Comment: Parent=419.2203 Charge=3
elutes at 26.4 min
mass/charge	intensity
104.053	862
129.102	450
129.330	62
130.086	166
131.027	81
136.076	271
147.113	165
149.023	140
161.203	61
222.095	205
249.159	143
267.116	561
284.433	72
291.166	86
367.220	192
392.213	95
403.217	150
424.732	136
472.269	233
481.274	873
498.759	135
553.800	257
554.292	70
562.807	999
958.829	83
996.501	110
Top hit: MYIDRGKTGSK
Estimated confidence: very strong
Chemical formula: C53H90N16O17S
Precursor error: +0.0 ppm
Bond coverage: 7 of 10
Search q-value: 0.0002
Residues the ladder does not order: R5-K7, G9-S10
Labelled peaks: {"y1": 147.11, "y3": 291.17, "y4": 392.21, "y7^2": 367.22, "y8^2": 424.73, "y9^2": 481.27, "y10^2": 562.81, "y1-H2O": 129.10, "y1-NH3": 130.09, "y9-H2O^2": 472.27, "y10-H2O^2": 553.80, "y10-NH3^2": 554.29, "a2": 267.12, "imm(M)": 104.05, "imm(Y)": 136.08}

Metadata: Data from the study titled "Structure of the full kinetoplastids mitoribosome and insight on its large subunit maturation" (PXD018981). Species in the dataset: Leishmania tarentolae and Trypanosoma cruzi cruzi. The protease here was trypsin. The spectra were recorded on Q Exactive.